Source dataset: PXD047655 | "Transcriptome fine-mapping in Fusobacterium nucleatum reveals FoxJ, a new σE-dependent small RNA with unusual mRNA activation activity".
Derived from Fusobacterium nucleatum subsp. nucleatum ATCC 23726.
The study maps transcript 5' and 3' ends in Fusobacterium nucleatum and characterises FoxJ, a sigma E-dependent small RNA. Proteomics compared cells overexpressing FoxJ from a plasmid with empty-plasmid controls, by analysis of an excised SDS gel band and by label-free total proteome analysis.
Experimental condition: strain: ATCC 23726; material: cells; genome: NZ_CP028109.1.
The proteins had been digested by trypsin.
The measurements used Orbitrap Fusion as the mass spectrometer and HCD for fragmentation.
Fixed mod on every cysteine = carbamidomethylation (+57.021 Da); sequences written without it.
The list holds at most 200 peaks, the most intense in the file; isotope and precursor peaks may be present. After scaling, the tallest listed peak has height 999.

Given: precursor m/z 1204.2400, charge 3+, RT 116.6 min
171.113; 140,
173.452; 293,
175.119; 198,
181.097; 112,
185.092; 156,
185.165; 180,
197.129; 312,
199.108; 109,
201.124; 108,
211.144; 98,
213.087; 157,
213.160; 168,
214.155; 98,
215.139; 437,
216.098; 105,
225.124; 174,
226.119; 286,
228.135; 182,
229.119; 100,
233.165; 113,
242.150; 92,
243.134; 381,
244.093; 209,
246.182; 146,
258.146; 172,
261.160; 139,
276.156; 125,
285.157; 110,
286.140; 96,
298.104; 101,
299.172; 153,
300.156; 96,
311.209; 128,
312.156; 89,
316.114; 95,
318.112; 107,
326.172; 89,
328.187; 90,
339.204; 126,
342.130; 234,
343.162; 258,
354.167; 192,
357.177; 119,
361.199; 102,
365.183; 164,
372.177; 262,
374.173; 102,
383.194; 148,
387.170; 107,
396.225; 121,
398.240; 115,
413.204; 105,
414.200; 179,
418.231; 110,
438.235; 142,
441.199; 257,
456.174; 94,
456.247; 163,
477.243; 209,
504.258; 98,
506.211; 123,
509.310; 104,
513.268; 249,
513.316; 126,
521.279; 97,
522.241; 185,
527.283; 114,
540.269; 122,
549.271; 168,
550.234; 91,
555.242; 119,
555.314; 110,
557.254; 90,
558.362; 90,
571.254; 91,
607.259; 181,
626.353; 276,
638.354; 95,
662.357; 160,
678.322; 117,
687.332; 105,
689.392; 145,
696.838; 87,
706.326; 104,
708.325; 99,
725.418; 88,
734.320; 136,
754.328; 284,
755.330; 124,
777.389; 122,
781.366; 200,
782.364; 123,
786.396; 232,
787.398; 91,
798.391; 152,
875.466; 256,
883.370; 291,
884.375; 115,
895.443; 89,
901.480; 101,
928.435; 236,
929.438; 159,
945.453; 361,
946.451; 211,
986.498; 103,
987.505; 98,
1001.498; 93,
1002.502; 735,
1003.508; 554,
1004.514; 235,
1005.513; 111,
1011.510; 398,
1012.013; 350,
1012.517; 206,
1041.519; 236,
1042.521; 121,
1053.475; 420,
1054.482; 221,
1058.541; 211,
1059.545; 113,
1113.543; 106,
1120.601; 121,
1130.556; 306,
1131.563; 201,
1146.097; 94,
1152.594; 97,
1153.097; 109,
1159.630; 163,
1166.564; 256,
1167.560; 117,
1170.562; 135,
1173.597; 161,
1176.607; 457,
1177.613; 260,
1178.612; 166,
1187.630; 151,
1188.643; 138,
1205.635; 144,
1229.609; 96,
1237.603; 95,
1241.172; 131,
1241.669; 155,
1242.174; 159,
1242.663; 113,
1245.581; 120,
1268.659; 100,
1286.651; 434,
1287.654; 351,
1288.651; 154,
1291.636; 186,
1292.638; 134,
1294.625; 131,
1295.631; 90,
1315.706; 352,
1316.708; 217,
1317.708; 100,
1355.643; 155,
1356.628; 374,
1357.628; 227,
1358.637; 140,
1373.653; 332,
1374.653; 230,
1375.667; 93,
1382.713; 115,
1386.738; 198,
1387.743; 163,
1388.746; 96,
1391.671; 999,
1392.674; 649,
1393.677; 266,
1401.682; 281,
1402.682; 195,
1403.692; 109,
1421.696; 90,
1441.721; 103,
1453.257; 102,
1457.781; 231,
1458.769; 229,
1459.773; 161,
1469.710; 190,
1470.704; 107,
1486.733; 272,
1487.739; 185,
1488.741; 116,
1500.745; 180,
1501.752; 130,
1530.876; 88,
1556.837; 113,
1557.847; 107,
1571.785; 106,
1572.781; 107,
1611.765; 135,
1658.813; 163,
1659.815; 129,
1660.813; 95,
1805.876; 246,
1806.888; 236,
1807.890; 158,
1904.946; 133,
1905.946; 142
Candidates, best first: {"QIAAHGGYFIEADLPSPTMGYPGALGIEFTDDEK": "probable, 90%"}
PTMs: none
Calculated monoisotopic mass: 3609.6974 Da
Bonds covered: 17 of 33
Protein match: Uncharacterized protein (HMPREF0397_1289, D5RDK4)
Protein positions: 12-45
Assignments:
- a2, 214.155
- b2-NH3, 225.124
- internal PGA, 226.119
- b2, 242.150
- y2-H2O, 258.146
- y2, 276.156
- internal SPT, 286.140
- internal EAD-H2O, 298.104
- internal GALG, 299.172
- internal ADL, 300.156
- internal EAD, 316.114
- internal DLP, 326.172
- internal PGAL, 339.204
- internal PSPT, 383.194
- internal PTMG, 387.170
- internal PGALG, 396.225
- internal DLPS, 413.204
- b5-NH3, 504.258
- y4, 506.211
- internal PGALGI, 509.310
- internal PTMGY, 550.234
- internal PSPTMG, 571.254
- y5, 607.259
- b13-H2O++, 678.322
- b13++, 687.332
- y6, 754.328
- y6 13C, 755.330
- b8-NH3, 781.366
- b8-NH3 13C, 782.364
- b8, 798.391
- y7, 883.370
- y7 13C, 884.375
- b9-NH3, 928.435
- b9-NH3 13C, 929.438
- b9, 945.453
- b9 13C, 946.451
- b10-NH3, 1041.519
- b10-NH3 13C, 1042.521
- y9, 1053.475
- y9 13C, 1054.482
- b10, 1058.541
- b10 13C, 1059.545
- y10, 1166.564
- y10 13C, 1167.560
- b11-NH3, 1170.562
- y11, 1237.603
- y12, 1294.625
- y12 13C, 1295.631
- b13-H2O, 1355.643
- b13-NH3, 1356.628
- b13-NH3 13C, 1357.628
- b13-NH3 13C2, 1358.637
- b13, 1373.653
- b13 13C, 1374.653
- b13 13C2, 1375.667
- y13, 1391.671
- y13 13C, 1392.674
- y13 13C2, 1393.677
- b14-NH3, 1469.710
- b14-NH3 13C, 1470.704
- b14, 1486.733
- b14 13C, 1487.739
- b14 13C2, 1488.741
- y15, 1611.765